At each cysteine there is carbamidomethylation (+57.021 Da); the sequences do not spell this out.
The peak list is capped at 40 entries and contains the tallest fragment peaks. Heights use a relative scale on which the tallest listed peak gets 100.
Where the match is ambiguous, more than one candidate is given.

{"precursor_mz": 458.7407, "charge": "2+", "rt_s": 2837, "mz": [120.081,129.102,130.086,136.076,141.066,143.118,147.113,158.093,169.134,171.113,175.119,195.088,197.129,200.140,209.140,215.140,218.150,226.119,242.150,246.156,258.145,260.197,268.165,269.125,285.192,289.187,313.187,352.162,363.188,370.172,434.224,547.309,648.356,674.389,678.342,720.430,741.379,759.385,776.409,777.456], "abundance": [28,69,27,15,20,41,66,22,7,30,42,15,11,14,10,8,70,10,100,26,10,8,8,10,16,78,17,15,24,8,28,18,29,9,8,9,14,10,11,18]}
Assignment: [Carbamyl]-PQTLASEK, probability 99%
PTMs: carbamylation on the N-terminus | Molecular formula: C38H65N11O15 | Matched intensity: 35% | Bond coverage: 6 of 7 | Protein match: Peroxiredoxin-like 2A (PRXL2A, Q9BRX8) | Taxon: Homo sapiens | Observed mass: 915.467 Da
Labelled peaks:
- 147.113: y1
- 363.188: y3
- 434.224: y4
- 547.309: y5
- 648.356: y6
- 776.409: y7
- 141.066: b1
- 269.125: b2
- 370.172: b3
- 129.102: y1-H2O
- 130.086: y1-NH3
- 258.145: y2-H2O
- 759.385: y7-NH3
- 352.162: b3-H2O

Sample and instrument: The sample derives from Homo sapiens. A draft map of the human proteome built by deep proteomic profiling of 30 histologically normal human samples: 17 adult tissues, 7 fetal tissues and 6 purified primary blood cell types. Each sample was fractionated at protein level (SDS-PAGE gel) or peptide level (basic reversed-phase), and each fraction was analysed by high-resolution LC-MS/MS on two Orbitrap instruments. The sample: clinical group: histologically normal; time: fetal; material: brain; extract: basic reversed-phase peptide fractionation; method: basic reversed-phase fractionation, LTQ Orbitrap Elite; fraction: 06. Proteolysis was carried out with trypsin. Frag. method: HCD.